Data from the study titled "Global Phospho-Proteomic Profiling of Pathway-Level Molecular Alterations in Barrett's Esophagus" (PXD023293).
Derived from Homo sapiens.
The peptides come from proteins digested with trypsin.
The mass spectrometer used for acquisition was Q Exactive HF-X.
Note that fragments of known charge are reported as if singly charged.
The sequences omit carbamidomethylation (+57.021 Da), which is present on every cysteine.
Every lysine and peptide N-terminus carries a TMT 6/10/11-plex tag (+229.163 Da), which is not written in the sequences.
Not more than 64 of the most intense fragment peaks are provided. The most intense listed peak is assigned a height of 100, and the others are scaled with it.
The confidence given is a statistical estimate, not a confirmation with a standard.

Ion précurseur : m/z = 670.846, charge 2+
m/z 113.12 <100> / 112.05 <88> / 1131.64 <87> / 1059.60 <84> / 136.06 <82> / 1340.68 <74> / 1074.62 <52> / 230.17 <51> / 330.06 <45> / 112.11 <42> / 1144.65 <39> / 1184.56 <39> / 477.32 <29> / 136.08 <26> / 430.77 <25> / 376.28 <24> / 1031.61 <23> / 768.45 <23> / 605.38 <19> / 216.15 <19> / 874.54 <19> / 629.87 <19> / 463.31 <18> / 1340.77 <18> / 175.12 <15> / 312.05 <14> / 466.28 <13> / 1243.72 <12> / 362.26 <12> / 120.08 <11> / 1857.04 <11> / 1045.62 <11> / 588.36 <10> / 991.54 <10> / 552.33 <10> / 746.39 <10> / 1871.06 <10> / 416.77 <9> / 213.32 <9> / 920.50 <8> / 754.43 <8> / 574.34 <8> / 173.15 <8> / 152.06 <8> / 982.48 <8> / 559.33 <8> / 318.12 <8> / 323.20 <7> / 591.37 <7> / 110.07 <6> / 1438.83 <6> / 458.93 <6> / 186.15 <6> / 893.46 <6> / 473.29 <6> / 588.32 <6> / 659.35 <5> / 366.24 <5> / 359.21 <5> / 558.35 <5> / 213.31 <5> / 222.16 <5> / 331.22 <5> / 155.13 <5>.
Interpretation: ETGAASFLCR
Conf.: 0.90
Alternative assignments: nothing close
Modified residues: only the fixed ones
Theoretical neutral mass: 1339.6757 Da
Intensity explained: 15%
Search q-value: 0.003
Observed mass: 1339.677 Da
Peak labels: imm. F = 120.08, y1 = 175.12, whole tag = 230.17, y2-NH3 = 318.12, a1 = 331.22, b1 = 359.21, b4 = 588.32, b5 = 659.35, b6 = 746.39, b7 = 893.46, y9 = 982.48, precursor = 1340.68